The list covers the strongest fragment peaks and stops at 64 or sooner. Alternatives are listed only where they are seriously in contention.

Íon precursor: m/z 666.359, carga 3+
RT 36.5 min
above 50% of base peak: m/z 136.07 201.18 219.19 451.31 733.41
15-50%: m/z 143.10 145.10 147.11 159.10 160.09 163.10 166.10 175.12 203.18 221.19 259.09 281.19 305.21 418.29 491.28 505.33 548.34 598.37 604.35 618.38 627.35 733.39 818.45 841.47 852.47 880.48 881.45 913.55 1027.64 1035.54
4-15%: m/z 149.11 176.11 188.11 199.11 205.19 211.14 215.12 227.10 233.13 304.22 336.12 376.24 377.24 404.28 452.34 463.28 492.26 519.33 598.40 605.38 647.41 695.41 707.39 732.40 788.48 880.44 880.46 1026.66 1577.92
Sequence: (+304.21)-GEIEFIYGDAFK(+304.21) (confidence 99%)
Modified residues: an iTRAQ 8-plex tag on the N-terminus and an iTRAQ 8-plex tag on K12; Formula: C80[13C]14H141N19[15N]2O26; Intensity explained: 29%; Bond coverage: 7 of 11; Protein match: tRNA (Guanine-N1)-methyltransferase (TEU_01065, A0A097QRF2); Protein positions: 239-250; Species: Thermococcus eurythermalis
Peak labels: Y immonium 136.07; y1 451.31; b4 733.39; cleaved tag 305.21; a5 852.47; b2 491.28; y5 841.47; y2 598.37; b3 604.35; a2 463.28; b5 880.46

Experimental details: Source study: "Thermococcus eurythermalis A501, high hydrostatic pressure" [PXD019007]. The sample analysed here came from Thermococcus eurythermalis. Quantitative proteomics of the hyperthermophilic, piezophilic archaeon Thermococcus eurythermalis A501 under extreme stresses, here high hydrostatic pressure. Cells grown at 40 MPa (at 85°C and 95°C) were compared with the optimal condition (85°C, pH 7, 2.3% NaCl, 10 MPa), using quadruplicate cultures and 8-plex iTRAQ labelling. Recorded for this sample: strain: A501; material: cells; medium: Thermococcales rich medium; genome: CP008887-CP008888. Proteins were subjected to digestion with trypsin. MS/MS acquired on TripleTOF 5600.